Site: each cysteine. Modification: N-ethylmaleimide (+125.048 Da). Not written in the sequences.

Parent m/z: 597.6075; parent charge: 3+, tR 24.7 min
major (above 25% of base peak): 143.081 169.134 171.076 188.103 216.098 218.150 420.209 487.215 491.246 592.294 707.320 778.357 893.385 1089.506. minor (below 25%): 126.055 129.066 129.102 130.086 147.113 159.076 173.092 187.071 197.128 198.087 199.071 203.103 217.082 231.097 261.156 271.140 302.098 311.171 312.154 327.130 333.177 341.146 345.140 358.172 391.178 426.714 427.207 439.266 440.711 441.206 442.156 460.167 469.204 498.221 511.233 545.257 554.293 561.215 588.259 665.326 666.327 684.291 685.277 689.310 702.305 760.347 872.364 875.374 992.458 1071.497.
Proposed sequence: NTEDK(gg)PVDADTASDAK
Certainty: very high
Mods: a diglycine remnant of ubiquitin on K5; Chemical formula: C71H115N21O33; Calculated mass: 1789.7966 Da; Error: +2.3 ppm; Backbone bonds with an ion: 14 of 15; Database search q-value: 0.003; Source protein: 32 kDa GBP (lec-2, Q20684); Stretches of unproven order: N1-T2
Assignments: y(1)-H2O 129.102, y(1)-NH3 130.086, y(1) 147.113, internal AS 159.076, internal PV-CO 169.134, internal TA 173.092, internal DA 187.071, a(2) 188.103, internal PV 197.128, b(2)-H2O 198.087, b(2)-NH3 199.071, internal TE-CO 203.103, b(2) 216.098, internal DT 217.082, y(2) 218.150, internal TE 231.097, internal DAD 302.098, internal PVD 312.154, b(3)-H2O 327.130, y(3) 333.177, b(3) 345.140, internal DK(gg) 358.172, b(6)-H2O 2+ 391.178, y(4) 420.209, internal K(gg)PV 439.266, b(7)-H2O 2+ 440.711, b(7)-NH3 2+ 441.206, b(4)-H2O 442.156, b(4) 460.167, internal EDK(gg)-H2O 469.204, internal EDK(gg) 487.215, y(5) 491.246, b(8)-H2O 2+ 498.221, y(11) 2+ 545.257, internal DK(gg)PV 554.293, internal TEDK(gg) 588.259, y(6) 592.294, y(12) 2+ 666.327, b(5)-H2O 684.291, b(5)-NH3 685.277, y(7)-H2O 689.310, b(5) 702.305, y(7) 707.320, y(8)-H2O 760.347, y(8) 778.357, y(9)-H2O 875.374, y(9) 893.385, y(10) 992.458, y(11)-H2O 1071.497, y(11) 1089.506

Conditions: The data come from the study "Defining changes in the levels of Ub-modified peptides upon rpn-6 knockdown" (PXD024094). This one is from Caenorhabditis elegans. Study of how proteasome loss changes ubiquitinated peptides in young adult Caenorhabditis elegans. Day-5 adult worms were fed control vector RNAi or rpn-6 RNAi, and diGly-modified peptides were enriched and quantified label-free. Worms lysed in urea, trypsin digested, diGly (K-ε-GG) antibody enrichment of Ub-peptides, C18 StageTip cleanup, label-free LC-MS/MS on Q Exactive Plus. Sample details: material: whole worms; genotype: wild type; time: day 5 of adulthood; extract: diGly (K-ε-GG) peptide enrichment; treatment: rpn-6 RNAi. Protein digestion was performed with trypsin. Fragmentation was done with HCD.